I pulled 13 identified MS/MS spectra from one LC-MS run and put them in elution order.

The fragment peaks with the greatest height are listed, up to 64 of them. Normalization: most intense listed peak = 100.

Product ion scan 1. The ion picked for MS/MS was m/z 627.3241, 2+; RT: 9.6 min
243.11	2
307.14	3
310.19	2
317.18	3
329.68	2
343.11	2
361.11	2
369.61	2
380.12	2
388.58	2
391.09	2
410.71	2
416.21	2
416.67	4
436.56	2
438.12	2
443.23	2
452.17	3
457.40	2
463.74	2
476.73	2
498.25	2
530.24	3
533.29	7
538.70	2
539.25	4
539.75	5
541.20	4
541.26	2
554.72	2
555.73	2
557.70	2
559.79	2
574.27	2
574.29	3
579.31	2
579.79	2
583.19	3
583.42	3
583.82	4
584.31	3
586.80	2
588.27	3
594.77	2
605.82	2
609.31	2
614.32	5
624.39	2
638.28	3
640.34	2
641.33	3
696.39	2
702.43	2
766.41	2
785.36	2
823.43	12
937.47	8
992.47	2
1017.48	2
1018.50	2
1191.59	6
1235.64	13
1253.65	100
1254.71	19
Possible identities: {"STKNGAVSYQAK": "90%"}
Bond coverage: 6 of 11; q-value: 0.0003; Organism: Caulobacter vibrioides; Order not shown by the fragments: A6-V7, S8-K12
Identified fragments: 317.18 [b3], 329.68 [b7^2+], 533.29 [y10^2+], 583.82 [y11^2+], 640.34 [b7-18], 641.33 [b7-17], 766.41 [y7], 823.43 [y8], 937.47 [y9], 1018.50 [b10-18], 1253.65 [p]

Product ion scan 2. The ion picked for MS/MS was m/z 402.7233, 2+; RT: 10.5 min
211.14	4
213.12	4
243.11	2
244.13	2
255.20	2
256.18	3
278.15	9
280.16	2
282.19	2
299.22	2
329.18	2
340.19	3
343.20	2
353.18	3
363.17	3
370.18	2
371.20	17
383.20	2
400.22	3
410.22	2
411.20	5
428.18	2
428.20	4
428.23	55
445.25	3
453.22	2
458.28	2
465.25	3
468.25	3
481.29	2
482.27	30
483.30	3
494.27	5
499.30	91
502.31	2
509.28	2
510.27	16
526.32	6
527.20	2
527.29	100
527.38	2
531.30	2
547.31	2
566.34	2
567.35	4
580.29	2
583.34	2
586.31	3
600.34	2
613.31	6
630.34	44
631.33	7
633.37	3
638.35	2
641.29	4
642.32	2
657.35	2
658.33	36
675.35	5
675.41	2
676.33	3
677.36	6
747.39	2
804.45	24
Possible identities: {"RVDGVMK": "95%"}
Bond coverage: 5 of 6; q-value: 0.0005; Organism: Caulobacter vibrioides; Order not shown by the fragments: R1-V2
Identified fragments: 256.18 [b2], 278.15 [y2], 371.20 [b3], 410.22 [b4-18], 411.20 [b4-17], 428.23 [b4], 499.30 [a5], 509.28 [b5-18], 510.27 [b5-17], 527.29 [b5], 630.34 [a6], 658.33 [b6]

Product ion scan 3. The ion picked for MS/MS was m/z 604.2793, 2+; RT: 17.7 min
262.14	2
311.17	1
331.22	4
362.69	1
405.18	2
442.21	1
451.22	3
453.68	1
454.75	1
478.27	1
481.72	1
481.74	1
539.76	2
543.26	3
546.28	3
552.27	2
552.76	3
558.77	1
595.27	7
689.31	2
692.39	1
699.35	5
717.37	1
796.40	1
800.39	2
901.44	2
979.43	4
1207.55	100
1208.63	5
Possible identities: {"EVLC(+57.02)EMDRR": "90%"}
Bond coverage: 3 of 8; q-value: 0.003; Organism: Caulobacter vibrioides; Order not shown by the fragments: L3-D7
Identified fragments: 331.22 [y2], 481.72 [y7-17^2+], 539.76 [y8^2+], 595.27 [p-18^2+], 689.31 [y5-17], 979.43 [y7], 1207.55 [p]

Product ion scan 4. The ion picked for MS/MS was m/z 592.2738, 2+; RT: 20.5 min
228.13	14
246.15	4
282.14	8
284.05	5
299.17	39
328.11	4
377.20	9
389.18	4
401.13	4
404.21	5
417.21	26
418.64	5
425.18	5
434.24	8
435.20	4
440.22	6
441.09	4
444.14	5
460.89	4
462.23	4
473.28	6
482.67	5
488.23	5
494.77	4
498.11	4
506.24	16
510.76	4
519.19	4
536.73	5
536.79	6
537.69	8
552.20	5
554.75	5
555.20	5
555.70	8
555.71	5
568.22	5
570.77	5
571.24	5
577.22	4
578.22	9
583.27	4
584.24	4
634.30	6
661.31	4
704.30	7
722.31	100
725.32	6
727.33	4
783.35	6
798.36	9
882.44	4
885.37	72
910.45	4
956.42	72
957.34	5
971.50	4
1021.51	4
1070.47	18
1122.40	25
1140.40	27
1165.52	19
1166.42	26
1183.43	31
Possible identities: {"LNAYESEAMR": "99%"}
Bond coverage: 6 of 9; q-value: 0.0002; Organism: Caulobacter vibrioides; Order not shown by the fragments: E5-S6, A8-R10
Identified fragments: 228.13 [b2], 282.14 [b3-17], 299.17 [b3], 377.20 [y3], 434.24 [a4], 462.23 [b4], 488.23 [y4-18], 506.24 [y4], 583.27 [p-18^2+], 704.30 [y6-18], 722.31 [y6], 885.37 [y7], 956.42 [y8], 1070.47 [y9]

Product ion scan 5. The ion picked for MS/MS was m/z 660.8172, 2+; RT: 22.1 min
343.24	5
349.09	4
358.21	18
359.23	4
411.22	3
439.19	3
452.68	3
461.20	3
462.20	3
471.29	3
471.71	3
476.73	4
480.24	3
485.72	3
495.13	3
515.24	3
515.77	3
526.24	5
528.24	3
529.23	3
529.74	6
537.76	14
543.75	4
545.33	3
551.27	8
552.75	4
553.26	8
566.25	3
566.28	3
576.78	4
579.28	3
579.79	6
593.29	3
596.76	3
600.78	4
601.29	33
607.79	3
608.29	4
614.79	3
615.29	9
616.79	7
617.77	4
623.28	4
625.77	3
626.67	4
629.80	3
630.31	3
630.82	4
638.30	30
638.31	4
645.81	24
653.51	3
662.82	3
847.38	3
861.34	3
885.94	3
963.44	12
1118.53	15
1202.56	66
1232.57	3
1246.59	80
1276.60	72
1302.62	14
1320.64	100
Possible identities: {"APEADHWGVPGGK": "90%"}
Bond coverage: 3 of 12; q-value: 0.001; Organism: Caulobacter vibrioides; Order not shown by the fragments: A1-P2, E3-A4, D5-V9, P10-K13
Identified fragments: 358.21 [y4], 476.73 [y9^2+], 576.78 [y11^2+], 616.79 [y12-17^2+], 963.44 [b9], 1232.57 [y12-17], 1320.64 [p]

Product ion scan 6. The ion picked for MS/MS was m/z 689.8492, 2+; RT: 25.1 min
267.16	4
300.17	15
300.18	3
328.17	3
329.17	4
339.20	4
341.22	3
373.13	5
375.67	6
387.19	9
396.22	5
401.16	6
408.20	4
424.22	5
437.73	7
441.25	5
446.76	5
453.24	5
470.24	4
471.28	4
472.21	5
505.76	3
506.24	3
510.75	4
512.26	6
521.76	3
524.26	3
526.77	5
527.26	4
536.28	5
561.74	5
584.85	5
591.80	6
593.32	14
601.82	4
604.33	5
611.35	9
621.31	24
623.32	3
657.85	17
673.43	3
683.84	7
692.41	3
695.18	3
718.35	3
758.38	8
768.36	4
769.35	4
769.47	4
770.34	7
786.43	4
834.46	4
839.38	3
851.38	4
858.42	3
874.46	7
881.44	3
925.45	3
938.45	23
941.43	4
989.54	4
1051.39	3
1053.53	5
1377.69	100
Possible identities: {"GGNVLGLM(+15.99)PHPDR": "99%"}
Bond coverage: 7 of 12; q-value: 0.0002; Organism: Caulobacter vibrioides; Order not shown by the fragments: G1-V4, P11-R13
Identified fragments: 300.17 [a4], 328.17 [b4], 375.67 [y6-18^2+], 387.19 [y3], 424.22 [b5-17], 441.25 [b5], 524.26 [y4], 536.28 [b11-18^2+], 611.35 [b7], 621.31 [y5], 657.85 [p-64^2+], 758.38 [b8], 768.36 [y6], 881.44 [y7], 938.45 [y8]

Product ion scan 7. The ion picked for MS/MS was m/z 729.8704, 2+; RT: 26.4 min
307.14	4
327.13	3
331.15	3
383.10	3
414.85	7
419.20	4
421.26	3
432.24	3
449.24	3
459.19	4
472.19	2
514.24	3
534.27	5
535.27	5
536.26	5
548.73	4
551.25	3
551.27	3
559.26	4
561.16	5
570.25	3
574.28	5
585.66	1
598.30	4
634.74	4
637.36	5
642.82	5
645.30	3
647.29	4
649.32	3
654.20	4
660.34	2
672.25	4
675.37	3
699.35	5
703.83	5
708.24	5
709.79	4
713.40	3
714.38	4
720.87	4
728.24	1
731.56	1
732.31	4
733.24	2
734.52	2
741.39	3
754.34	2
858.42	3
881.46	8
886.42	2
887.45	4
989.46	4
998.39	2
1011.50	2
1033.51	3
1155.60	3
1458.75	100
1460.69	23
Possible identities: {"LPTHEAFIAATC(+57.02)K": "90%"}
Bond coverage: 5 of 12; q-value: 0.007; Organism: Caulobacter vibrioides; Order not shown by the fragments: L1-T3, F7-T11, C12-K13
Identified fragments: 307.14 [y2], 421.26 [a4], 449.24 [b4], 574.28 [y10^2+], 649.32 [b6], 720.87 [p-18^2+], 881.46 [y8]

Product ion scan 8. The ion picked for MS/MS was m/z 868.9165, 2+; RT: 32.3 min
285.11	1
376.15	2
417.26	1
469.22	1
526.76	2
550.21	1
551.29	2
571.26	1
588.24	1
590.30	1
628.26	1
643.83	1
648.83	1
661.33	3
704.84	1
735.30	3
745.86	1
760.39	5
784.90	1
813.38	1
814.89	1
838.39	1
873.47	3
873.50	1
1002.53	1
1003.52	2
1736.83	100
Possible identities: {"GETYHFELVANETAR": "90%"}
Bond coverage: 7 of 14; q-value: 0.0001; Organism: Caulobacter vibrioides; Order not shown by the fragments: G1-Y4, N11-R15
Identified fragments: 588.24 [b5], 590.30 [y5], 643.83 [y11^2+], 661.33 [y6], 735.30 [b6], 760.39 [y7], 873.47 [y8], 1002.53 [y9], 1736.83 [p]

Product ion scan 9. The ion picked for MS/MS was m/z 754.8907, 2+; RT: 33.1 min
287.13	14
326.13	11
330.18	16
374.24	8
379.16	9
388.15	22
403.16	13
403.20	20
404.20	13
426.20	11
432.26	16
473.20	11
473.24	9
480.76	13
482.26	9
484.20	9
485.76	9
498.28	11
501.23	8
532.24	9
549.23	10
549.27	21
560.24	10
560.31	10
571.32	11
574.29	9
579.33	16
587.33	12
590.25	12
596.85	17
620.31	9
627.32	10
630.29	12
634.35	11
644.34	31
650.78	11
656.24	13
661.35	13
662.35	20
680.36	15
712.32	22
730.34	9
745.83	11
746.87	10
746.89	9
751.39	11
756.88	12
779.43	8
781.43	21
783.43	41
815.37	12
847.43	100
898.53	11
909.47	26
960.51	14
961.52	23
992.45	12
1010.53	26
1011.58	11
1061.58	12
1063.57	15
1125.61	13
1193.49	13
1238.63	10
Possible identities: {"GLNYTLPM(+15.99)ASAQVK": "90%"}
Bond coverage: 4 of 13; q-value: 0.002; Organism: Caulobacter vibrioides; Order not shown by the fragments: G1-Y4, P7-A11, Q12-K14
Identified fragments: 374.24 [y3], 379.16 [internal NYT], 403.16 [internal PM(+15.99)AS], 480.76 [y9^2+], 532.24 [b5-17], 549.27 [b5], 644.34 [b6-18], 662.35 [b6], 847.43 [y8], 960.51 [y9], 1061.58 [y10]

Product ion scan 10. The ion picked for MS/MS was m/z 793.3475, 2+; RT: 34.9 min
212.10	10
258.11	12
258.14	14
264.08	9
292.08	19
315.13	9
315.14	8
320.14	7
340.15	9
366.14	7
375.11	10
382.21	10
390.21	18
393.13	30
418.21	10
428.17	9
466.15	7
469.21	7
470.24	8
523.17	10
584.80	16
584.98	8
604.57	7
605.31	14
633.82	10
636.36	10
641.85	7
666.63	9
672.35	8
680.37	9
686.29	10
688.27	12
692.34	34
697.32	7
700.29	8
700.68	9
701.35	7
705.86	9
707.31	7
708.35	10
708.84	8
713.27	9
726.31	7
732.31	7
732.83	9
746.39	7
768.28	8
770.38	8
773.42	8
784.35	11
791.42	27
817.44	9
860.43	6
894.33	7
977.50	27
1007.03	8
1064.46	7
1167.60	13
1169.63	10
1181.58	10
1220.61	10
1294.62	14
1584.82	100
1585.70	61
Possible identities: {"C(+57.02)MTESWVSDTEIK": "99%"}
Bond coverage: 6 of 12; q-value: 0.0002; Organism: Caulobacter vibrioides; Order not shown by the fragments: C1-M2, E4-S5, D9-K13
Identified fragments: 292.08 [b2], 375.11 [b3-18], 393.13 [b3], 605.31 [y5], 692.34 [y6], 773.42 [y7-18], 784.35 [p-18^2+], 791.42 [y7], 894.33 [b7], 977.50 [y8], 1294.62 [y11], 1585.70 [p]

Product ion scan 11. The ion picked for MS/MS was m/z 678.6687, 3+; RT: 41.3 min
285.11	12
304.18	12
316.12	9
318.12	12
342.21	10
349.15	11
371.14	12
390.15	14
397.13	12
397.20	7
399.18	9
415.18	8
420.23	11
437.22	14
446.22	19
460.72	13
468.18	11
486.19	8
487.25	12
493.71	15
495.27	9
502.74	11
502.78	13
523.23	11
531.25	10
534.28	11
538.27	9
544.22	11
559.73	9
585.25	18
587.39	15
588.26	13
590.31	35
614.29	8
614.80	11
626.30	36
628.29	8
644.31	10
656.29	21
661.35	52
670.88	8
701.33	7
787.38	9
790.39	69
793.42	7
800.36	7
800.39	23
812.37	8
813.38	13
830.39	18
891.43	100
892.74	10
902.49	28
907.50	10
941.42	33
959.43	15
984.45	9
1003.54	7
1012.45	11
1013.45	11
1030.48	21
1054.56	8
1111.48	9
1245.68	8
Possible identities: {"ETGKPMWEALTEADSVAAK": "90%"}
Bond coverage: 8 of 18; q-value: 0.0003; Organism: Caulobacter vibrioides; Order not shown by the fragments: E1-M6, D14-K19
Identified fragments: 399.18 [b4-17], 415.18 [internal PMW], 437.22 [y9-18^2+], 446.22 [y9^2+], 495.27 [b5-18], 502.78 [y10^2+], 544.22 [internal PMWE], 590.31 [y6], 614.29 [b11-17^2+], 626.30 [b6-18], 644.31 [b6], 661.35 [y7], 790.39 [y8], 812.37 [b7-18], 830.39 [b7], 891.43 [y9], 941.42 [b8-18], 959.43 [b8], 1012.45 [b9-18], 1013.45 [b9-17], 1030.48 [b9]

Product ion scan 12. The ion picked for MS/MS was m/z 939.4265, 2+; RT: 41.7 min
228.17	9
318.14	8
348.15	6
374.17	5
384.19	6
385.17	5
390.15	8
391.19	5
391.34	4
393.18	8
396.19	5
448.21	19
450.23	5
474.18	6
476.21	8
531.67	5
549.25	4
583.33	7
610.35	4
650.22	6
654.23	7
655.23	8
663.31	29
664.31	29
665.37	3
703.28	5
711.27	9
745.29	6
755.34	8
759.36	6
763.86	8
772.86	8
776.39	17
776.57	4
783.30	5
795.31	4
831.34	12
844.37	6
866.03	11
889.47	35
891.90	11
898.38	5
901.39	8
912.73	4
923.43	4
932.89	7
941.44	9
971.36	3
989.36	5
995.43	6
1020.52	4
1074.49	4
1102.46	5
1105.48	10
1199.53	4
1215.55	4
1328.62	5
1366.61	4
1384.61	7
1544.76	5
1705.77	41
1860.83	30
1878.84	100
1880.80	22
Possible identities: {"ATYGTGC(+57.02)FMLINTGTDR": "99%"}
Bond coverage: 11 of 16; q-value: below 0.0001; Organism: Caulobacter vibrioides; Order not shown by the fragments: A1-T2, Y3-G4, N12-T13, T15-R17
Identified fragments: 318.14 [b3-18], 374.17 [y3-17], 391.19 [y3], 393.18 [b4], 448.21 [y4], 476.21 [b5-18], 663.31 [y6], 664.31 [y11^2+], 711.27 [b7], 759.36 [y7-17], 776.39 [y7], 844.37 [y15-18^2+], 889.47 [y8], 971.36 [b9-18], 1020.52 [y9], 1102.46 [b10], 1215.55 [b11], 1366.61 [y12-18], 1384.61 [y12], 1705.77 [y15]

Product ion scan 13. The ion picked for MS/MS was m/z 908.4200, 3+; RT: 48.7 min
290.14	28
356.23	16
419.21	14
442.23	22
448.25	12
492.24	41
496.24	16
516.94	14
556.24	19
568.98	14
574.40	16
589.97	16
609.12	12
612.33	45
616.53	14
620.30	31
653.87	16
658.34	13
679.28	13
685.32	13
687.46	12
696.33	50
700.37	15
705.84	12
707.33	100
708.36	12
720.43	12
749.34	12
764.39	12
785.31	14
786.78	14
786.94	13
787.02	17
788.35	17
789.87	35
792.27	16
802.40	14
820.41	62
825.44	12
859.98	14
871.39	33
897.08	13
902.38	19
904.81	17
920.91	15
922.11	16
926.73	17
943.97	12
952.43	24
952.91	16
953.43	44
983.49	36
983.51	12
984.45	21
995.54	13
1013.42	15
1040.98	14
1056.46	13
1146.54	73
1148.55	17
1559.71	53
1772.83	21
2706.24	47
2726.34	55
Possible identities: {"LGSPSAVSTFDNNTWYYISQTTDR": "90%"}
Bond coverage: 9 of 23; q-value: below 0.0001; Organism: Caulobacter vibrioides; Order not shown by the fragments: L1-S5, A6-V7, S8-W15, D23-R24
Identified fragments: 290.14 [y2], 442.23 [b5], 492.24 [y4], 612.33 [b7], 620.30 [y5], 707.33 [y6], 802.40 [y7-18], 820.41 [y7], 953.43 [y15-18^2+], 983.49 [y8], 1056.46 [y17^2+], 1146.54 [y9], 1559.71 [b15-18]

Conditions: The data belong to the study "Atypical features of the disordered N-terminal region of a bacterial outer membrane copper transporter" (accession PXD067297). Sample origin: Caulobacter vibrioides NA1000. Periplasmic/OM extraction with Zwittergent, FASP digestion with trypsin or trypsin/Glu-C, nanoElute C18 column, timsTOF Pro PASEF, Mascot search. Recorded for this sample: strain: NA1000; medium: PYE. Digest: trypsin. Mass spectrometer: timsTOF Pro.